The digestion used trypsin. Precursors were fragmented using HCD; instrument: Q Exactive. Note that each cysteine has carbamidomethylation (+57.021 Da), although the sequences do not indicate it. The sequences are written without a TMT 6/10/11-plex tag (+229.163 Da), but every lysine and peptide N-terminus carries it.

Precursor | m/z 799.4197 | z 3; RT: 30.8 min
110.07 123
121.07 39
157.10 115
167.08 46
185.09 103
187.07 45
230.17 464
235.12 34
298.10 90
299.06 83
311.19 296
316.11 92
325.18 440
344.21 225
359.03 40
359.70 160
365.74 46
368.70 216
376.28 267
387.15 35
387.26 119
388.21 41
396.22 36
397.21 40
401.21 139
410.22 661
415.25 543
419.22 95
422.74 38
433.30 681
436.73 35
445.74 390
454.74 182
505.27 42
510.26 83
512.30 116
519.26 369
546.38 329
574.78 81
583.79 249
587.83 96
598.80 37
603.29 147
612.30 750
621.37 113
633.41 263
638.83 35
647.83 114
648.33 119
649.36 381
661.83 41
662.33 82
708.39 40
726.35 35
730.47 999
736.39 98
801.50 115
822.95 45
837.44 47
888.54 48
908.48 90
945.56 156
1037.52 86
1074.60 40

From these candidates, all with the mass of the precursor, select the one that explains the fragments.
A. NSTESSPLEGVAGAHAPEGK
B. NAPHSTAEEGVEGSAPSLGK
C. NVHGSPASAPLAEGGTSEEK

Which one? B, NAPHSTAEEGVEGSAPSLGK. Matched b and y ions: 3 for A, 27 for B and 2 for C.

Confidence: high
What each peak is: 730.47 (y5); 612.30 (b10++); 433.30 (y2); 410.22 (b6-H2O++); 415.25 (b2); 230.17 (cleaved tag); 325.18 (b4++); 445.74 (b7-H2O++); 649.36 (b4); 519.26 (b8++); 546.38 (y3); 376.28 (y1); 633.41 (y4); 583.79 (b9++); 344.21 (b1); 368.70 (b5++); 454.74 (b7++); 359.70 (b5-H2O++); 945.56 (y8); 603.29 (b10-H2O++); 110.07 (immonium H); 387.26 (a2); 512.30 (b3); 801.50 (y6); 157.10 (int GV); 621.37 (a4); 185.09 (int PS); 736.39 (b5); 419.22 (b6++); 316.11 (int EEG); 298.10 (int EEG-H2O); 908.48 (b7); 1037.52 (b8); 510.26 (b8-H2O++); 574.78 (b9-H2O++); 888.54 (y7); 837.44 (b6); 365.74 (y5++); 167.08 (int PS-H2O); 187.07 (int EG); 661.83 (b11++); 1074.60 (y9); 387.15 (int AEEG); 726.35 (b12++); 235.12 (int PH)